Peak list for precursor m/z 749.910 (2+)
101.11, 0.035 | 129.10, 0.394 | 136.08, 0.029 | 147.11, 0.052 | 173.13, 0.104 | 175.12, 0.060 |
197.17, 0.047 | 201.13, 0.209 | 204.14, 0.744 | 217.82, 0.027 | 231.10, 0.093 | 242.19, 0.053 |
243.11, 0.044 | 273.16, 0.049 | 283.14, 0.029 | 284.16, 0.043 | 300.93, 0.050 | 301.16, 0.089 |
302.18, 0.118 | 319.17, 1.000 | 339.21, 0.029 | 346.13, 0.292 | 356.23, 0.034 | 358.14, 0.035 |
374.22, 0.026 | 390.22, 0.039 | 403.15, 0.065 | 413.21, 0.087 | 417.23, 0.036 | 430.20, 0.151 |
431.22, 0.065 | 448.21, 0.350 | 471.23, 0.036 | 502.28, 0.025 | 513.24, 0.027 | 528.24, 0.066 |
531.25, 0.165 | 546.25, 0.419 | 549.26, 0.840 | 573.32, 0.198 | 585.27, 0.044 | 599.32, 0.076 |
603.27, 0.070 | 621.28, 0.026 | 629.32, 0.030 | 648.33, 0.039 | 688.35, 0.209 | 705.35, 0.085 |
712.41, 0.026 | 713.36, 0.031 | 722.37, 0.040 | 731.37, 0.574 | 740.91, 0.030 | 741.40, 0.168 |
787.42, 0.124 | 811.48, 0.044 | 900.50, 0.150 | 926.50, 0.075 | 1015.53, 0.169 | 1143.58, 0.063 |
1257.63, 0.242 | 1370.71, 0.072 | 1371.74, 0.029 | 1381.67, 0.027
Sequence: KINQDLVDAQQAR
Conf.: 99%
Chemical formula: C62H107N21O22 | Cleavages seen: 11 of 12 | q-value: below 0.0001 | Neutral mass: 1497.805 Da | Order not fixed by the main ion series: Q11-A12
Matched peaks: 1257.63 -> y11 | 688.35 -> y6 | 573.32 -> y5 | 1015.53 -> y9 | 741.40 -> precursor-NH3(2+) | 900.50 -> y8 | 787.42 -> y7 | 599.32 -> b5 | 926.50 -> b8 | 1370.71 -> y12 | 1143.58 -> y10 | 175.12 -> y1 | 242.19 -> b2 | 811.48 -> b7 | 471.23 -> int INQD | 358.14 -> int NQD | 101.11 -> a1 | 356.23 -> b3 | 740.91 -> precursor-H2O(2+) | 629.32 -> y11(2+) | 339.21 -> b3-NH3 | 374.22 -> y3 | 712.41 -> b6 | 502.28 -> y4

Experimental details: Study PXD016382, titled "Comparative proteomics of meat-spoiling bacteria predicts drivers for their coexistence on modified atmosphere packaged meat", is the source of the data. Sample details: material: bacterial cells; medium: meat simulation medium; time: exponential growth phase. Digestion: trypsin. Measured on Q Exactive HF-X (HCD).